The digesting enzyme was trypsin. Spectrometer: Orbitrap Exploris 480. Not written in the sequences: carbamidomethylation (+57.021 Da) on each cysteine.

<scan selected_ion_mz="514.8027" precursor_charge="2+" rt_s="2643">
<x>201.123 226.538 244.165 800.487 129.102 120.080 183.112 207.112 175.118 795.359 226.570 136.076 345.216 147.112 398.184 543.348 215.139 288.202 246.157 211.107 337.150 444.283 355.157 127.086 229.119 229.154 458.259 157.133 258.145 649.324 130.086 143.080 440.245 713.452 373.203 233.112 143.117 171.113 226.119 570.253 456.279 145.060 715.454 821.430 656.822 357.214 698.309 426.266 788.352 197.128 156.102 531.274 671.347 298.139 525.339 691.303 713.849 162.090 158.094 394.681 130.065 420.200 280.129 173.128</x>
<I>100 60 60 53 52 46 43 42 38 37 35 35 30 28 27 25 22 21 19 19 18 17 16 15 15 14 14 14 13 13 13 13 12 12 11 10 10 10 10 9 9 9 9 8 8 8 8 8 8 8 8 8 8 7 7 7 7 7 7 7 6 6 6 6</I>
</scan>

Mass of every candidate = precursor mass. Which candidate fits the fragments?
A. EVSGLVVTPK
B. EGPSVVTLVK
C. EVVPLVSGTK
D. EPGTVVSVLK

It is A, EVSGLVVTPK. b and y ions matched to peaks: 8 for A, 1 for B, 3 for C and 1 for D.

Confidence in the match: very strong, 99%
Peak assignments: y1-H2O = 129.102; y1-NH3 = 130.086; y1 = 147.112; a2 = 201.123; b2-H2O = 211.107; b2 = 229.119; y2 = 244.165; internal SGL = 258.145; b3-H2O = 298.139; y3 = 345.216; b4-H2O = 355.157; internal VSGL = 357.214; y4-H2O = 426.266; y4 = 444.283; y5-H2O = 525.339; y5 = 543.348; y7 = 713.452; y8 = 800.487